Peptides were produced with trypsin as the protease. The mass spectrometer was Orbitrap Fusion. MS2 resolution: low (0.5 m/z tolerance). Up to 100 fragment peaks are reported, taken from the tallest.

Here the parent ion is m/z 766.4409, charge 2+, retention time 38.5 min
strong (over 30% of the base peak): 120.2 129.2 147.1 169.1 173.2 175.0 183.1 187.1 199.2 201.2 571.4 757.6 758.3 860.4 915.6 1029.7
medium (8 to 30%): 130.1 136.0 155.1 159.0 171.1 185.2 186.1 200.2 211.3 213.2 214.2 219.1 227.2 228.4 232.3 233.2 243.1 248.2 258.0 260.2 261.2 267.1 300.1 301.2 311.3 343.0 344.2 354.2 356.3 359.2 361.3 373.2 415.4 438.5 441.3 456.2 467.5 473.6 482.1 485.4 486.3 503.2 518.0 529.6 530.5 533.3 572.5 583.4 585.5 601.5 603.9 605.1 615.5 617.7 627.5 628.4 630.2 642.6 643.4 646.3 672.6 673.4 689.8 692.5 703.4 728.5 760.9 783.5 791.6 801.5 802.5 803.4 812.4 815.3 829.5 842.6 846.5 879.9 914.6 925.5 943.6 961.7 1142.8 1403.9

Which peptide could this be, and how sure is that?
KNFLDIETPILTK
ID confidence: very strong

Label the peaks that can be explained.
120.2 [immonium F]; 129.2 [y1-H2O]; 147.1 [y1]; 243.1 [b2]; 248.2 [y2]; 361.3 [y3]; 373.2 [b3-NH3]; 485.4 [b4-H2O]; 503.2 [b4]; 571.4 [y5]; 601.5 [b5-NH3]; 672.6 [y6]; 757.6 [precursor-H2O++]; 758.3 [precursor-NH3++]; 783.5 [y7-H2O]; 801.5 [y7]; 842.6 [b7-H2O]; 860.4 [b7]; 914.6 [y8]; 943.6 [b8-H2O]; 961.7 [b8]; 1029.7 [y9]; 1142.8 [y10]; 1403.9 [y12]

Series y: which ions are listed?
y1, y2, y3, y5, y6, y7, y8, y9, y10 and y12.

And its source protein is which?
Aspartate--tRNA ligase (aspS, P57401), residues 155 to 167.

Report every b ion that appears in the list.
b2, b4, b7 and b8.